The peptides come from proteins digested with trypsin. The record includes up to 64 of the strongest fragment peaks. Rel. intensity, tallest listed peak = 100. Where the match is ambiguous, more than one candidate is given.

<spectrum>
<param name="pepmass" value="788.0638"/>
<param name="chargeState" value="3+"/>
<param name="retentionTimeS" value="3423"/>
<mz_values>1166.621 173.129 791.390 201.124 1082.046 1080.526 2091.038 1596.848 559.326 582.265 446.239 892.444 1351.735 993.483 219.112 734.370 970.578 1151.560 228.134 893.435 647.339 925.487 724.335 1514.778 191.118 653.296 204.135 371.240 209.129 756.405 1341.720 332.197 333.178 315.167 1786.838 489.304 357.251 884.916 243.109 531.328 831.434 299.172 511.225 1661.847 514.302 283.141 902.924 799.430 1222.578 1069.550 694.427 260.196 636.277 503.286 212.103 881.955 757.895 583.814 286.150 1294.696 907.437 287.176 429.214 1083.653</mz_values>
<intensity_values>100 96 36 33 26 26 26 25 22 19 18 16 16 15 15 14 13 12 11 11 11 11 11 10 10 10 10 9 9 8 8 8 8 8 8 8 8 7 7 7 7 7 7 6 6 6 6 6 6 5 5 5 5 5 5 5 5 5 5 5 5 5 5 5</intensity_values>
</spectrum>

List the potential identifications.
AFLNLPGGAGGNAAASTTGSGSGIEGK (highly likely, 90%)

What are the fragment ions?
a2 at 191.118, y2 at 204.135, int. PGG at 212.103, b2 at 219.112, int. GNA at 243.109, int. PGGA at 283.141, y3-H2O at 315.167, b3 at 332.197, y3 at 333.178, b4-NH3 at 429.214, b4 at 446.239, y5 at 503.286, a5 at 531.328, b5 at 559.326, y7 at 647.339, y17-NH3++ at 724.335, y8 at 734.370, y9 at 791.390, y10 at 892.444, y22-H2O++ at 893.435, y11 at 993.483, b12 at 1069.550, y12 at 1080.526, y13 at 1151.560, y14 at 1222.578, y22-NH3 at 1786.838

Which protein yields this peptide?
PX domain-containing protein (SMACR_06654, A0A8S8ZP50), residues 117 to 143.

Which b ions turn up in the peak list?
b2, b3, b4, b5 and b12.

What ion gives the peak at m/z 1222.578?
Peak at m/z 1222.578, assigned y14: the last 14 residues (AASTTGSGSGIEGK), charge 1+.

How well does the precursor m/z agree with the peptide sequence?
Using the theoretical m/z of 788.0593, one obtains an error of +5.7 ppm.